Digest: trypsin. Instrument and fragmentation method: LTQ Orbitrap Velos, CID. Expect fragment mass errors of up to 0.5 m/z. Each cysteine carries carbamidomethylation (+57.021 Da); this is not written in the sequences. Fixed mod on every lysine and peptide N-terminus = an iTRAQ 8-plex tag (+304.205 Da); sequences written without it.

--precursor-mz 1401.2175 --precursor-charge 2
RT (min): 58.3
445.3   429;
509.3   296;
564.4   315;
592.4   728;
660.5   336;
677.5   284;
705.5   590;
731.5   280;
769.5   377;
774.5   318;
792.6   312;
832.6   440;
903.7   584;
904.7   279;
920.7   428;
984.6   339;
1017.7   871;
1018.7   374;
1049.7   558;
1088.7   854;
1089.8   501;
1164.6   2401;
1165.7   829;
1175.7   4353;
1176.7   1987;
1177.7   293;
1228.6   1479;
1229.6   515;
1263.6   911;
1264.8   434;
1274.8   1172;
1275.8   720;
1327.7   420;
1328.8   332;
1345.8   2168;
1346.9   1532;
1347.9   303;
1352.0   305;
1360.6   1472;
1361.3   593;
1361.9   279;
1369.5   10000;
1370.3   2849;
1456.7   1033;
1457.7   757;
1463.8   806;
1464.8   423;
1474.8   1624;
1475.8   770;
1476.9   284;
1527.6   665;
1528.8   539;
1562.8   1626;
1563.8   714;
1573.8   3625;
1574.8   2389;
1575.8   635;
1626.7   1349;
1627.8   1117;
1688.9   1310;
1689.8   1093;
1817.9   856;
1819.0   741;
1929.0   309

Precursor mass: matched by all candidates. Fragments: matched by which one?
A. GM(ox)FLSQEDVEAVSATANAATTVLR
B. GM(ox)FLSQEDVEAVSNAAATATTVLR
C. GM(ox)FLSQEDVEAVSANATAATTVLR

It is C, GM(ox)FLSQEDVEAVSANATAATTVLR.

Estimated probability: 99%
Fragment assignments:
y6: 660.5
y7: 731.5
y8: 832.6
y9: 903.7
y10: 1017.7
y11: 1088.7
y12: 1175.7
y13: 1274.8
y14: 1345.8
y15: 1474.8
y16: 1573.8
y17: 1688.9
y18: 1817.9
b2: 509.3
b4: 769.5
b6: 984.6
b8: 1228.6
b9: 1327.7
b10: 1456.7
b11: 1527.6
b12: 1626.7
y19-NH3: 1929.0
y9 isotope: 904.7
y10 isotope: 1018.7
y11 isotope: 1089.8
y12 isotope: 1176.7
b8 isotope: 1229.6
y13 isotope: 1275.8
y14 isotope: 1346.9
y15 isotope: 1475.8
b11 isotope: 1528.8
y16 isotope: 1574.8
b12 isotope: 1627.8
y17 isotope: 1689.8
y18 isotope: 1819.0